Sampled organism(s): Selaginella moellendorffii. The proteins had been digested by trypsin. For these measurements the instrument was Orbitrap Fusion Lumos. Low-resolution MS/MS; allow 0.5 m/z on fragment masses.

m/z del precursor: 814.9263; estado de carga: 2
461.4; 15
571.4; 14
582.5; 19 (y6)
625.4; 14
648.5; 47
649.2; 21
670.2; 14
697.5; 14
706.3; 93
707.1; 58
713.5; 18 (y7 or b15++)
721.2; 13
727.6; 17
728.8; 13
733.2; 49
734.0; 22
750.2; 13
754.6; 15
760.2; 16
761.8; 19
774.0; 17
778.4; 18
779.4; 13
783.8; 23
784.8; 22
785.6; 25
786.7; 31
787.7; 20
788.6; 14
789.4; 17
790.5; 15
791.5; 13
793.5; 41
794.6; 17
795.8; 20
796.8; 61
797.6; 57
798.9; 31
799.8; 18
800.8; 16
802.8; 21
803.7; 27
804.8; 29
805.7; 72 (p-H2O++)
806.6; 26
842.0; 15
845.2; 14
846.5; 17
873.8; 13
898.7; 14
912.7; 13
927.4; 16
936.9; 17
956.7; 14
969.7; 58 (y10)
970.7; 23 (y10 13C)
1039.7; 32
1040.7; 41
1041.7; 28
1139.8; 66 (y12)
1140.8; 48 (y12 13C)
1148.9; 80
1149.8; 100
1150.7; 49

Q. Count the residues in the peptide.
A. 17 residues in total.

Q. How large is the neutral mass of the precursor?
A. The neutral mass is 1627.838 Da, from (m/z − 1.00728) × 2.

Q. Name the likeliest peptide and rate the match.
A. STTTVGLGQAMGAHLGK
Match confidence: high, 99%
Other candidates: none

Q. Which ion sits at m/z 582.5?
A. Assignment for m/z 582.5: y6, i.e. the last 6 residues (GAHLGK), charge 1+.